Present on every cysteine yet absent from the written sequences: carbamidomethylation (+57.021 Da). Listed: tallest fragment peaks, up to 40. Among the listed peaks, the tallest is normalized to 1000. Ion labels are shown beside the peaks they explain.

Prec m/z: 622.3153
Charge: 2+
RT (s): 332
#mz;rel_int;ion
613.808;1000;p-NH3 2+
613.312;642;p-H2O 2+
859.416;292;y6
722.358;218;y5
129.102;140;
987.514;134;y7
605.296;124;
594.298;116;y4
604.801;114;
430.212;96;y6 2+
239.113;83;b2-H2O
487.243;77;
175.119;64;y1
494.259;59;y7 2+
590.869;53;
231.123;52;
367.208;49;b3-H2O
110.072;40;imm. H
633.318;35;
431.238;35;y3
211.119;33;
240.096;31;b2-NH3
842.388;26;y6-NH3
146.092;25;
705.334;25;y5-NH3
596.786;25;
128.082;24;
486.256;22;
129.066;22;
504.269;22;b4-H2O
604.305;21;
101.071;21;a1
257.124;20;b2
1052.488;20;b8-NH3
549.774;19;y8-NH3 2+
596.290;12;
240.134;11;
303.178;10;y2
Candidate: QQKHQYQQR (99%)
PTMs: none; Bond coverage: 7 of 8; Protein: Eukaryotic translation initiation factor 3 subunit H (EIF3H, O15372); Protein positions: 272-280; Species: Homo sapiens; Observed mass: 1242.616 Da; Residues whose order the peaks leave open: none

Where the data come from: Species sampled: Homo sapiens. The sample: strain: HCC1143; material: cells; extract: HLA class I bound peptides (immunoprecipitation); method: Q Exactive. Method used for fragmentation: HCD.